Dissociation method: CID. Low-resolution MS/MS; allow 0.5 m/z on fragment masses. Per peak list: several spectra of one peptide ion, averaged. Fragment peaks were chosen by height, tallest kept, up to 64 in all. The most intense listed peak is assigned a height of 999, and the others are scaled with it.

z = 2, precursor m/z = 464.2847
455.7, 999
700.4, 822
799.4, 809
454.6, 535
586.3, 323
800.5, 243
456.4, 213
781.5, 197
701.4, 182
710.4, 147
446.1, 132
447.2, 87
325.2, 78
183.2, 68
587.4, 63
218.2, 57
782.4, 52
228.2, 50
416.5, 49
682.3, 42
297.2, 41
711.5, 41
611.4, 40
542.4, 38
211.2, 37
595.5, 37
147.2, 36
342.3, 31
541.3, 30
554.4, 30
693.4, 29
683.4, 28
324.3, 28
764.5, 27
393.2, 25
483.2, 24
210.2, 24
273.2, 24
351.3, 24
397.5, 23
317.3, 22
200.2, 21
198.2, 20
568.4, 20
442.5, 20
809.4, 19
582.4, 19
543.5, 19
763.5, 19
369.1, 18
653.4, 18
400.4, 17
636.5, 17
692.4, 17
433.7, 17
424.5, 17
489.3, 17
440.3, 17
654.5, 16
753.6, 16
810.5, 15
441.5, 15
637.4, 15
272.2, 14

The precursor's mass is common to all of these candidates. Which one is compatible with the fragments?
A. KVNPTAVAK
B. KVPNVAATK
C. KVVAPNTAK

A
The b and y ions that match come to 13 for A, 8 for B and 9 for C.

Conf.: firm, 99%
Labelled peaks:
m/z 455.7: p-H2O++
m/z 700.4: y7+
m/z 799.4: y8+
m/z 586.3: y6+
m/z 800.5: y8+ isotope
m/z 781.5: b8+
m/z 701.4: y7+ isotope
m/z 710.4: b7+
m/z 325.2: b3-NH3+
m/z 587.4: y6+ isotope
m/z 218.2: y2+
m/z 228.2: b2+
m/z 711.5: b7+ isotope
m/z 611.4: b6+
m/z 211.2: b2-NH3+
m/z 147.2: y1+
m/z 342.3: b3+
m/z 693.4: b7-NH3+
m/z 324.3: b3-H2O+
m/z 764.5: b8-NH3+
m/z 210.2: b2-H2O+
m/z 317.3: y3+
m/z 568.4: y6-H2O+